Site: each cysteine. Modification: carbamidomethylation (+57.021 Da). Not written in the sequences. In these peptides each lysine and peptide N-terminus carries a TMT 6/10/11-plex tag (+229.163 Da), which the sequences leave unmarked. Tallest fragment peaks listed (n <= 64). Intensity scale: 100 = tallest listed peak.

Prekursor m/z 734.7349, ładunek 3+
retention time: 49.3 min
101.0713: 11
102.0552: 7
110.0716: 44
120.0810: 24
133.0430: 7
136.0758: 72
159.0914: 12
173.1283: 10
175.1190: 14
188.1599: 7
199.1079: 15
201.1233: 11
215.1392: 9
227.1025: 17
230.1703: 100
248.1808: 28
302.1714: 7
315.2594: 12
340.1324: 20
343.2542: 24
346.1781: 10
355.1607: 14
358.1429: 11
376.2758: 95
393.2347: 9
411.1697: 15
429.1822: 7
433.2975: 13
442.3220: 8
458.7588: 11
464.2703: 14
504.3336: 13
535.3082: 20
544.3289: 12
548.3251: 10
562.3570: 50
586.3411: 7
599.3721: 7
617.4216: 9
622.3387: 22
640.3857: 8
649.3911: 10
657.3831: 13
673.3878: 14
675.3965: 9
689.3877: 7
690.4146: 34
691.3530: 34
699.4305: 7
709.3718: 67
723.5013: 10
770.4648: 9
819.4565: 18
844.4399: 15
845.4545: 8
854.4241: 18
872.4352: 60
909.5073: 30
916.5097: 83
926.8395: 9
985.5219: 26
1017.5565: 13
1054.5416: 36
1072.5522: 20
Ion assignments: 101.0713 [imm Q]; 102.0552 [imm E]; 136.0758 [imm Y]; 159.0914 [imm W]; 173.1283 [internal LS-CO]; 199.1079 [internal TP]; 201.1233 [internal LS]; 215.1392 [internal LT]; 227.1025 [internal PE]; 230.1703 [whole tag]; 302.1714 [internal SLT]; 355.1607 [internal PEQ]; 376.2758 [y1]; 393.2347 [b1]; 458.7588 [y5++]; 464.2703 [b2]; 535.3082 [b3]; 562.3570 [y2]; 622.3387 [b4]; 673.3878 [y3-NH3]; 690.4146 [y3]; 709.3718 [b5]; 819.4565 [y4]; 844.4399 [a6]; 854.4241 [b6-H2O]; 872.4352 [b6]; 916.5097 [y5]; 985.5219 [b7]; 1017.5565 [y6]; 1054.5416 [b8-H2O]; 1072.5522 [b8]
Peptide call: YAASSYLSLTPEQWK (99%)
Modifications: only the fixed ones | Elemental formula: C97[13C]8H158N20[15N]2O29 | Monoisotopic mass: 2201.1774 Da | Mass error: +2.5 ppm | Share of listed intensity explained: 67% | Bonds covered: 14 of 14 | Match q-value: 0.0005 | Residues whose order the peaks leave open: none

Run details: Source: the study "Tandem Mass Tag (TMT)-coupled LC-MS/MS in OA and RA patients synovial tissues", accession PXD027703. The sample derives from Homo sapiens. Conditions of this sample: run type: fraction series; material: synovial tissue; mixed groups: rheumatoid arthritis pools and osteoarthritis pools; extract: high pH reversed-phase peptide fraction. Digestion of the proteins employed trypsin. Setup: Q Exactive, HCD.